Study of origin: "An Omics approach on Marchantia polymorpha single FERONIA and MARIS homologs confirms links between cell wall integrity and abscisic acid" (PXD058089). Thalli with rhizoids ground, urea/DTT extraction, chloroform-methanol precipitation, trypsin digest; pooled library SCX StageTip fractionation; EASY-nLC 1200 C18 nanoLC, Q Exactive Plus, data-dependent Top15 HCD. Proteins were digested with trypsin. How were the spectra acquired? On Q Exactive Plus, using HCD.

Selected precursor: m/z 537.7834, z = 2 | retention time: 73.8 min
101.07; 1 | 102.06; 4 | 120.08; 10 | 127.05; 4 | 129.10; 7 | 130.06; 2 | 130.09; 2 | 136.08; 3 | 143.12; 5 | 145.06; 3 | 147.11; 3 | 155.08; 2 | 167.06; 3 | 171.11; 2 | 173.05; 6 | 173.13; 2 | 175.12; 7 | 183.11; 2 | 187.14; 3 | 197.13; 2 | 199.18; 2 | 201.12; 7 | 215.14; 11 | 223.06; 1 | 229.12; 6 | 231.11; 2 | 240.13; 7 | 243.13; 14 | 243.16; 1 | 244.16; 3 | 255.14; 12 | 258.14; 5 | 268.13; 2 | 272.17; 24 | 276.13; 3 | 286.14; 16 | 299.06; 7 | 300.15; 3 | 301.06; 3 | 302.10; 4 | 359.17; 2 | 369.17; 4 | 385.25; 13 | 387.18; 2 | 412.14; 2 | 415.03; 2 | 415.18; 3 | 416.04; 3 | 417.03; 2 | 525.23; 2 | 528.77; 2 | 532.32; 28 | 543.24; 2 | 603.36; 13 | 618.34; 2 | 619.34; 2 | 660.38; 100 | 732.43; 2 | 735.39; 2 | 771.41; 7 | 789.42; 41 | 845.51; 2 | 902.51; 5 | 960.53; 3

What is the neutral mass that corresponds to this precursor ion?
The m/z less the proton mass (1.00728), all multiplied by 2, is 1073.552 Da.

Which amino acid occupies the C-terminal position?
The residue is arginine (R).

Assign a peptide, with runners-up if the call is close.
GDLEGAFLPR
Estimated confidence: 99%

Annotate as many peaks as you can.
102.06: immonium E, 120.08: immonium F, 145.06: a(2), 173.05: b(2), 175.12: y(1), 201.12: internal DL-CO, 215.14: internal LE-CO, 229.12: internal DL, 243.13: internal LE, 255.14: y(2)-NH3, 258.14: a(3), 268.13: b(3)-H2O, 272.17: y(2), 276.13: internal GAF, 286.14: b(3), 300.15: internal LEG, 385.25: y(3), 415.18: b(4), 525.23: b(6)-H2O, 528.77: parent-H2O²⁺, 532.32: y(4), 543.24: b(6), 603.36: y(5), 660.38: y(6), 771.41: y(7)-H2O, 789.42: y(7), 902.51: y(8)

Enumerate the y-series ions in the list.
y1, y2, y3, y4, y5, y6, y7 and y8.

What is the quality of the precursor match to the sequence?
The error is +1.6 ppm relative to the theoretical m/z of 537.7826.

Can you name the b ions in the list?
b2, b3, b4 and b6.

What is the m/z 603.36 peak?
m/z 603.36 is due to y(5), that is, the last 5 residues (AFLPR), charge 1+.